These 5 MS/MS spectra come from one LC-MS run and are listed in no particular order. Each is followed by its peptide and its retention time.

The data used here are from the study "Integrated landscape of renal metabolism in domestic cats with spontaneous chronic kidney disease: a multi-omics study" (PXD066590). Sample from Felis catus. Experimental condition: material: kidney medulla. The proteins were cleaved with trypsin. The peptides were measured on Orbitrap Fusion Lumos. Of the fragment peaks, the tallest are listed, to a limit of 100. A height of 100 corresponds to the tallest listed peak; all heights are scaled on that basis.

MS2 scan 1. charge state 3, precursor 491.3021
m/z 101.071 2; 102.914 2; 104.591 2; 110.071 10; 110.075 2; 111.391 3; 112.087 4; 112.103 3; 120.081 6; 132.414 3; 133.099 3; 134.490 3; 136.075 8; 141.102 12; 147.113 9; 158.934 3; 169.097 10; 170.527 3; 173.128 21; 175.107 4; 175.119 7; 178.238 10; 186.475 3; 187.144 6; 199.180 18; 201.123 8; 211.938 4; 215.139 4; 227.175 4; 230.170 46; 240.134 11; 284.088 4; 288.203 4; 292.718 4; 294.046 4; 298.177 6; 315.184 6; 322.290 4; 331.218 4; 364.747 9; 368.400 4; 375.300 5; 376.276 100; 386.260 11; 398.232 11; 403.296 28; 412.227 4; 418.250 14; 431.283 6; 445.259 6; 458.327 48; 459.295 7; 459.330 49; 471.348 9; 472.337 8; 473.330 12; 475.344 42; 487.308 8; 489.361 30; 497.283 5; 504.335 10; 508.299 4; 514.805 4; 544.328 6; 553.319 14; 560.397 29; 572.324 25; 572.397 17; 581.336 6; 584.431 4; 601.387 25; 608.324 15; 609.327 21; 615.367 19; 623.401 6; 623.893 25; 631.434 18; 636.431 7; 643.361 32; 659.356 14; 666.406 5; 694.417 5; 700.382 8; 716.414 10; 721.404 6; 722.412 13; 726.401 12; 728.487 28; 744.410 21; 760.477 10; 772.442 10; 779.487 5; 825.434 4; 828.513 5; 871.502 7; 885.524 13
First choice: (tmt)-TSPGATPAAIK(tmt) (prob. 0.99)
Peaks accounted for: 230.17 [whole tag]; 240.13 [internal PAA]; 331.22 [b1]; 364.75 [y5(2+)]; 376.28 [y1]; 418.25 [b2]; 471.35 [y2-H2O]; 472.34 [y2-NH3]; 487.31 [a3]; 489.36 [y2]; 544.33 [a4]; 560.40 [y3]; 572.32 [b4]; 615.37 [a5]; 631.43 [y4]; 643.36 [b5]; 716.41 [a6]; 726.40 [b6-H2O]; 728.49 [y5]; 744.41 [b6]
Elution time: 35.4 minutes

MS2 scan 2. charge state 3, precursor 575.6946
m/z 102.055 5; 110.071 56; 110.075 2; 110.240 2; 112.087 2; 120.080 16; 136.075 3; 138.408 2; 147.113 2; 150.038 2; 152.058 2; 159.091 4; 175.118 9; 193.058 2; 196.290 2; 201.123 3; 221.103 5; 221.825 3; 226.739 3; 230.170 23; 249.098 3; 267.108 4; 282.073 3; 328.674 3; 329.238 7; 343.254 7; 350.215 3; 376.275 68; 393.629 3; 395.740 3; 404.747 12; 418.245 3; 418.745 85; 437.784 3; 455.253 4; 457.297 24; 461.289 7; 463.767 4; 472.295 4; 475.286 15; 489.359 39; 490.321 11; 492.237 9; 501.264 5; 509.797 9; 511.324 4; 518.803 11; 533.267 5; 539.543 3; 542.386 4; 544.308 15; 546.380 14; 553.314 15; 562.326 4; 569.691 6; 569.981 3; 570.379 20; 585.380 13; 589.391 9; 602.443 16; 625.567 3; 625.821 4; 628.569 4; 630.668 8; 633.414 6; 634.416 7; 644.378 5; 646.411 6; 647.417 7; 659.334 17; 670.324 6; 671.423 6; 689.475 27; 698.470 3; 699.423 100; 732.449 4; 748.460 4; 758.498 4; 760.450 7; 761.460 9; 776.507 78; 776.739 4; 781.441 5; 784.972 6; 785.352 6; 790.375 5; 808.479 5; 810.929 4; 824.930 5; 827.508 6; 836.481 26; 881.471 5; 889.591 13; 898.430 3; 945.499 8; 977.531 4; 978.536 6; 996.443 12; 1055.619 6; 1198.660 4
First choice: (tmt)-VQIEHISSLIK(tmt) (prob. 0.99)
Peaks accounted for: 102.06 [E immonium]; 110.07 [H immonium]; 201.12 [internal IS]; 230.17 [whole tag]; 249.10 [internal EH-H2O]; 267.11 [internal EH]; 329.24 [b1]; 376.28 [y1]; 418.75 [b5(2+)]; 457.30 [b2]; 475.29 [b6(2+)]; 489.36 [y2]; 509.80 [b7-H2O(2+)]; 518.80 [b7(2+)]; 542.39 [a3]; 553.31 [b8-H2O(2+)]; 569.69 [p-H2O(3+)]; 570.38 [b3]; 602.44 [y3]; 671.42 [a4]; 689.48 [y4]; 699.42 [b4]; 758.50 [y5-H2O]; 776.51 [y5]; 836.48 [b5]; 889.59 [y6]
Probably mixed in: (tmt)-LFVGNTDNSGLK(tmt) (3+), giving 490.32 [b2]; 546.38 [y3]; 589.39 [b3]; 633.41 [y4]; 646.41 [b4]; 760.45 [b5]
Elution time: 105.4 minutes

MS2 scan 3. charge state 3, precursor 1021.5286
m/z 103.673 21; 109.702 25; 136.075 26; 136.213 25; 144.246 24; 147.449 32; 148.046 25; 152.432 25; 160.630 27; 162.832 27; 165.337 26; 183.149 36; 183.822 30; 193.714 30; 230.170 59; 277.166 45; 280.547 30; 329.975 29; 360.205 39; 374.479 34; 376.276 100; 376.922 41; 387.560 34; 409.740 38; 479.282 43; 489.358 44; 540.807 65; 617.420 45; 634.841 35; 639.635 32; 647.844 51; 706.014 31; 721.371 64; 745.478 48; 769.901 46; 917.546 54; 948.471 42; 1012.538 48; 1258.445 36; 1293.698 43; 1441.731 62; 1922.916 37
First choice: (tmt)-RGFEVVYMTEPIDEYC(cam)VQQLK(tmt) (prob. 0.99)
Peaks accounted for: 136.08 [Y immonium]; 230.17 [whole tag]; 360.21 [b4(2+)]; 376.28 [y1]; 409.74 [b5(2+)]; 489.36 [y2]; 540.81 [b7(2+)]; 617.42 [y3]; 647.84 [b9-H2O(2+)]; 721.37 [b10(2+)]; 745.48 [y4]; 769.90 [b11(2+)]; 917.55 [b6]; 948.47 [b14(2+)]; 1441.73 [b10]
Elution time: 137.2 minutes

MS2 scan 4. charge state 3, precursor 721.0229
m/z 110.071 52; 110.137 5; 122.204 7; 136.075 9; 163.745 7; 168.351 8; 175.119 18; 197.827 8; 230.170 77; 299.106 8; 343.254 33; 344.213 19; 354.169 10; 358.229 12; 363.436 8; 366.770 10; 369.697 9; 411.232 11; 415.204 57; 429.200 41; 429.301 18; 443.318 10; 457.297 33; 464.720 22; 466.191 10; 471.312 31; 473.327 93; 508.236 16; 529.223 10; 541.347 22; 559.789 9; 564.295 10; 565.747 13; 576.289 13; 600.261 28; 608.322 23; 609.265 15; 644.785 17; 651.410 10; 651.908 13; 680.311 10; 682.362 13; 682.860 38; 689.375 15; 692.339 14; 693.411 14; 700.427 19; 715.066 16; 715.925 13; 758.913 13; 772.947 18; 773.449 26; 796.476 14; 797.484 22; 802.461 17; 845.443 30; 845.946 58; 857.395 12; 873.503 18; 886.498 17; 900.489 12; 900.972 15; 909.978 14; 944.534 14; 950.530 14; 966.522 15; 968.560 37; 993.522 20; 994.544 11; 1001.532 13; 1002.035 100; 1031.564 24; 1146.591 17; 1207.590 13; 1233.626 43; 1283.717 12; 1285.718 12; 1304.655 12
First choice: (tmt)-IC(cam)GC(cam)HASDSAALLQC(cam)LR (prob. 0.99)
Peaks accounted for: 110.07 [H immonium]; 175.12 [y1]; 230.17 [whole tag]; 343.25 [b1]; 429.20 [b5(2+)]; 464.72 [b6(2+)]; 508.24 [b7(2+)]; 565.75 [b8(2+)]; 576.29 [y4]; 600.26 [b9-H2O(2+)]; 609.27 [b9(2+)]; 644.79 [b10(2+)]; 689.38 [y5]; 802.46 [y6]; 857.40 [b5]; 873.50 [y7]; 944.53 [y8]; 1031.56 [y9]; 1146.59 [y10]; 1233.63 [y11]; 1304.66 [y12]
Elution time: 87.5 minutes

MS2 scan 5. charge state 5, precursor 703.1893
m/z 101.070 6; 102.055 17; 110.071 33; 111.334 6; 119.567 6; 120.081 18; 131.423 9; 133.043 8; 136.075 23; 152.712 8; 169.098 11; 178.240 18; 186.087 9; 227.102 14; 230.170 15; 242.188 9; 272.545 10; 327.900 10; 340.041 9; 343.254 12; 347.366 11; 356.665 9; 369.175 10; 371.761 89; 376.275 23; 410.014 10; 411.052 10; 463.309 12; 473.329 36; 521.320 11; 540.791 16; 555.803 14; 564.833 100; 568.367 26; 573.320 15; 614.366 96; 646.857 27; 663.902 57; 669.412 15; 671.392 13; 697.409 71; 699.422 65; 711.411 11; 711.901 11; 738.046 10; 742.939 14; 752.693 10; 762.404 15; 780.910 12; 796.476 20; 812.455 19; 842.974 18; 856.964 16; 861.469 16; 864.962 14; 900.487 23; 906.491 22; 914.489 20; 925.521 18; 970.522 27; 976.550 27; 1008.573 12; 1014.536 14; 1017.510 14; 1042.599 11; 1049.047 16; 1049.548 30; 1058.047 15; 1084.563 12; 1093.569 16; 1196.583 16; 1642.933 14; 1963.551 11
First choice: (tmt)-IGPAEVENALAEHPAVAESAVVSSPDPIRK(tmt) (prob. 0.99)
Peaks accounted for: 102.06 [E immonium]; 110.07 [H immonium]; 169.10 [internal PA]; 186.09 [internal NA]; 230.17 [whole tag]; 343.25 [b1]; 371.76 [y4(2+)]; 376.28 [y1]; 521.32 [y7(2+)]; 564.83 [y8(2+)]; 568.37 [b4]; 614.37 [y9(2+)]; 663.90 [y10(2+)]; 669.41 [a5]; 697.41 [b5]; 699.42 [y11(2+)]; 742.94 [y12(2+)]; 780.91 [b13(2+)]; 796.48 [b6]; 842.97 [y14(2+)]; 864.96 [b15(2+)]; 914.49 [b16(2+)]; 925.52 [b7]; 976.55 [y17(2+)]; 1014.54 [b18(2+)]; 1049.05 [b19-H2O(2+)]; 1049.55 [b19-NH3(2+)]; 1058.05 [b19(2+)]; 1084.56 [b20-H2O(2+)]; 1093.57 [b20(2+)]
Elution time: 124.1 minutes